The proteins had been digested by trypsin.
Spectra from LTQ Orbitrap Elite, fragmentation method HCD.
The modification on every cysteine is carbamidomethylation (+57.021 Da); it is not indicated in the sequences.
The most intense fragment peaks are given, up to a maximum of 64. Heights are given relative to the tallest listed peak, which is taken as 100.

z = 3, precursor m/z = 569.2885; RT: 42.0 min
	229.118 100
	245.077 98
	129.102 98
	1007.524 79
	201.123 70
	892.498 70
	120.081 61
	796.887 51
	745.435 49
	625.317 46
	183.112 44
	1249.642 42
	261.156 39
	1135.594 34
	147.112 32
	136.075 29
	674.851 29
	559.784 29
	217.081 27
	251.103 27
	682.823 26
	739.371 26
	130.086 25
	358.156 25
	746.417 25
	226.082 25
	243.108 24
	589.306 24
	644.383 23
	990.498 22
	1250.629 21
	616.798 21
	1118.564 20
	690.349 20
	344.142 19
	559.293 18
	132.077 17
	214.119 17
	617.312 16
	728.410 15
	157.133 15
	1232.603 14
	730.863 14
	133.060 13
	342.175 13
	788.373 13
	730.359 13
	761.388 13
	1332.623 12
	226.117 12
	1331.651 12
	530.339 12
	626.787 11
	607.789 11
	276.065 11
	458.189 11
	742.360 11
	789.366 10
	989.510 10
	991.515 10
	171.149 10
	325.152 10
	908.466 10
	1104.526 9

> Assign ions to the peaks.
147.112 = y1, 261.156 = y2, 530.339 = y4, 644.383 = y5, 745.435 = y6, 892.498 = y7, 1007.524 = y8, 1135.594 = y9, 1249.642 = y10, 625.317 = y10++, 674.851 = y11++, 739.371 = y12++, 796.887 = y13++, 229.118 = b2, 358.156 = b3, 1332.623 = b11, 129.102 = y1-H2O, 130.086 = y1-NH3, 728.410 = y6-NH3, 989.510 = y8-H2O, 990.498 = y8-NH3, 1118.564 = y9-NH3, 559.293 = y9-H2O++, 559.784 = y9-NH3++, 1232.603 = y10-NH3, 616.798 = y10-NH3++, 1331.651 = y11-NH3, 730.359 = y12-H2O++, 730.863 = y12-NH3++, 788.373 = y13-NH3++, 201.123 = a2, 214.119 = VN internal, 217.081 = DE-CO internal, 243.108 = NQ internal, 245.077 = DE internal, 342.175 = VNQ internal, 344.142 = DEV internal, 458.189 = DEVN internal, 120.081 = Imm-F

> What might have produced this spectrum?
IDEVNQDFTNRINK
Estimated probability: 99%

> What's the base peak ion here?
Peak at m/z 229.118, assigned b2: the first 2 residues (ID), charge 1+.

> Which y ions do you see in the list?
y1, y2, y4, y5, y6, y7, y8, y9, y10, y11, y12 and y13.

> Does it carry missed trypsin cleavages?
After R11; 1 in total.

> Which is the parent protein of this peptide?
Fibrinogen alpha chain (FGA, P02671), residues 74 to 87.